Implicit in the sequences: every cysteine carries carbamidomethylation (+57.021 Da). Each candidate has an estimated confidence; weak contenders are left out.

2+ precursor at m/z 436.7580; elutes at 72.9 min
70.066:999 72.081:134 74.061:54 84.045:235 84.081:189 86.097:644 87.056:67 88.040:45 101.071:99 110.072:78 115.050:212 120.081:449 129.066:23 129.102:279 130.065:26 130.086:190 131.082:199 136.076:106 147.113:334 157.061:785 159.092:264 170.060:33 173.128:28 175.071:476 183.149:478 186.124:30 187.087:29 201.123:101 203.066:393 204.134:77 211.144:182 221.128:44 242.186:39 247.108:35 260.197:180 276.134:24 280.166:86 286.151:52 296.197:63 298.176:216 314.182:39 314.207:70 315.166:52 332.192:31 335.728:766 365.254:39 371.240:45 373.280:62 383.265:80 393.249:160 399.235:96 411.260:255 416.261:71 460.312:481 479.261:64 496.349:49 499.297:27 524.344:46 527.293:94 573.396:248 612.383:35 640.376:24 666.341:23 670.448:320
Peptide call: SDPISLLK
ID confidence: 0.99
Calculated mass: 871.5015 Da
Precursor mass error: -0.0 ppm
Share of listed intensity explained: 64%
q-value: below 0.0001
Taxon: Dicentrarchus labrax
Precursor neutral mass: 871.501 Da
Stretches of unproven order: S1-D2
What each peak is:
70.066 999 imm(P)
72.081 134 unassigned
74.061 54 unassigned
84.045 235 unassigned
84.081 189 imm(K-NH3)
86.097 644 imm(L/I)
87.056 67 unassigned
88.040 45 imm(D)
101.071 99 unassigned
110.072 78 unassigned
115.050 212 unassigned
120.081 449 unassigned
129.066 23 unassigned
129.102 279 y1-H2O
130.065 26 unassigned
130.086 190 y1-NH3
131.082 199 unassigned
136.076 106 unassigned
147.113 334 y1
157.061 785 unassigned
159.092 264 unassigned
170.060 33 unassigned
173.128 28 internal IS-CO
175.071 476 a2
183.149 478 internal PI-CO
186.124 30 unassigned
187.087 29 unassigned
201.123 101 internal IS
203.066 393 b2
204.134 77 unassigned
211.144 182 internal PI
221.128 44 unassigned
242.186 39 y2-H2O
247.108 35 unassigned
260.197 180 y2
276.134 24 unassigned
280.166 86 internal PIS-H2O
286.151 52 unassigned
296.197 63 internal ISL-H2O
298.176 216 internal PIS
314.182 39 unassigned
314.207 70 internal ISL
315.166 52 unassigned
332.192 31 unassigned
335.728 766 y6++
365.254 39 unassigned
371.240 45 unassigned
373.280 62 y3
383.265 80 unassigned
393.249 160 unassigned
399.235 96 unassigned
411.260 255 internal PISL
416.261 71 unassigned
460.312 481 y4
479.261 64 unassigned
496.349 49 unassigned
499.297 27 unassigned
524.344 46 internal PISLL
527.293 94 unassigned
573.396 248 y5
612.383 35 unassigned
640.376 24 unassigned
666.341 23 unassigned
670.448 320 y6

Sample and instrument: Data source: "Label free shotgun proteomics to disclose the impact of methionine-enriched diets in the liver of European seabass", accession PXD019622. Species: Dicentrarchus labrax. Conditions of this sample: material: liver; time: 85 days of feeding. The peptides result from digestion with trypsin. Acquisition instrument: Q Exactive.